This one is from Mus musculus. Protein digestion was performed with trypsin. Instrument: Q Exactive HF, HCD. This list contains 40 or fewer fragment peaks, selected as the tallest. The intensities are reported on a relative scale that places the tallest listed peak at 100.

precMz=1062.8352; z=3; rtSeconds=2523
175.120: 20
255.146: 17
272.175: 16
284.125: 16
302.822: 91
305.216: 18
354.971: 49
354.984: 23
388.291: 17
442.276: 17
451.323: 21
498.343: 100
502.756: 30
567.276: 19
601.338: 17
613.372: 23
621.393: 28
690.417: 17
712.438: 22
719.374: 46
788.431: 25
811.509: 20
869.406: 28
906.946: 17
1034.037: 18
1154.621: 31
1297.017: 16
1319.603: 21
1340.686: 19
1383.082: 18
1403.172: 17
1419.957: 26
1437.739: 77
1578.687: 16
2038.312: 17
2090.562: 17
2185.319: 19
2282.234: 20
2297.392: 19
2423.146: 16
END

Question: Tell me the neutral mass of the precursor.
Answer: (m/z − 1.00728) × 3 = 3185.484 Da.

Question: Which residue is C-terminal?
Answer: R, that is, arginine.

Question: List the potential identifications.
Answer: [+304.2071]-HSTSATDEGEDGEEPGEGGNDVVDLLPR (confidence 0.99)

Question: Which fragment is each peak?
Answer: {"175.120": "y1", "255.146": "y2-NH3", "272.175": "y2", "284.125": "EPG internal", "305.216": "intact tag", "442.276": "b1", "498.343": "y4", "502.756": "b7²⁺", "567.276": "b8²⁺", "613.372": "y5", "712.438": "y6", "719.374": "y14²⁺", "788.431": "b5", "811.509": "y7", "1154.621": "y11", "1319.603": "b10", "1340.686": "y13", "1437.739": "y14"}

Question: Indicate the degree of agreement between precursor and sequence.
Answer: By calculation the m/z is 1062.8259, which means an error of +8.8 ppm.

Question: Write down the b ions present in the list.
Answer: b1, b5, b7, b8 and b10.

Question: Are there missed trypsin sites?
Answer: No missed sites.

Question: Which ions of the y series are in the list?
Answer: y1, y2, y4, y5, y6, y7, y11, y13 and y14.